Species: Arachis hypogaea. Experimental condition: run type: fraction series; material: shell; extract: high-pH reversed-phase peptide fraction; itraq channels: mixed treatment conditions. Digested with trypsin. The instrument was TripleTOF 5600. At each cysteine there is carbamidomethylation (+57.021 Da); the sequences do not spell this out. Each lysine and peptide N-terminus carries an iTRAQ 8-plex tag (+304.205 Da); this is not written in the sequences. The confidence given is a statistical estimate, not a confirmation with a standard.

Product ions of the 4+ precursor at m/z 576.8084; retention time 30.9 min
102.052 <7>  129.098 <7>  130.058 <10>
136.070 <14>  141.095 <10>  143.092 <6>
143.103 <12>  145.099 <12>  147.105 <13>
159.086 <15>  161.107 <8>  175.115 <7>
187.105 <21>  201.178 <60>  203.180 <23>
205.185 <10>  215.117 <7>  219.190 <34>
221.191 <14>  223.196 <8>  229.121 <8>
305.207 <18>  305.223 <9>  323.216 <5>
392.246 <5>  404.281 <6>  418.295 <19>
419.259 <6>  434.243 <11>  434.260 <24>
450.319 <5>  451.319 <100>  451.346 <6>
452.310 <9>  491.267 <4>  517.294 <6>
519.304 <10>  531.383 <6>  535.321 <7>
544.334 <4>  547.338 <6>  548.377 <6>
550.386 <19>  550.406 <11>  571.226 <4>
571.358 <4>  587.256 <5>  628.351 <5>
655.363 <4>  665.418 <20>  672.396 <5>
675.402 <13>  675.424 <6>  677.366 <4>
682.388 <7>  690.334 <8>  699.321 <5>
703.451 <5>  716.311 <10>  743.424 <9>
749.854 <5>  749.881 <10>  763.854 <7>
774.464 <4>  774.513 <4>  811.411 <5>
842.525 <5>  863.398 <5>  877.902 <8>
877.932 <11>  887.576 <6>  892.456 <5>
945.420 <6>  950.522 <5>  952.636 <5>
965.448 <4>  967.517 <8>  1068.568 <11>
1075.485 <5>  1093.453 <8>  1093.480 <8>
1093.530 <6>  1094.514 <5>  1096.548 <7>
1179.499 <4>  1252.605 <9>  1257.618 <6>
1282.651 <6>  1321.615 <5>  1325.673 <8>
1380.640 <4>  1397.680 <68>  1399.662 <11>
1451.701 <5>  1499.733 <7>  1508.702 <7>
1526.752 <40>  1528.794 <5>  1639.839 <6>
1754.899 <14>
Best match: ETFEREWDELDVK
Probability: 0.99
Modifications: only the fixed ones
Chemical formula: C89[13C]14H158N24[15N]2O33
Calculated monoisotopic mass: 2303.1895 Da
Precursor error: +6.5 ppm
Explained intensity: 29%
Backbone bonds with an ion: 10 of 12
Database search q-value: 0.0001
Explained peaks: 434.26 = b1; 451.32 = y1; 517.29 = b2-H2O; 550.39 = y2; 587.26 = int REWD; 665.42 = y3; 690.33 = b8-H2O^2+; 763.85 = b9^2+; 811.41 = b4; 877.90 = b11^2+; 967.52 = b5; 1068.57 = a6; 1096.55 = b6; 1282.65 = b7; 1380.64 = b8-NH3; 1397.68 = b8; 1508.70 = b9-H2O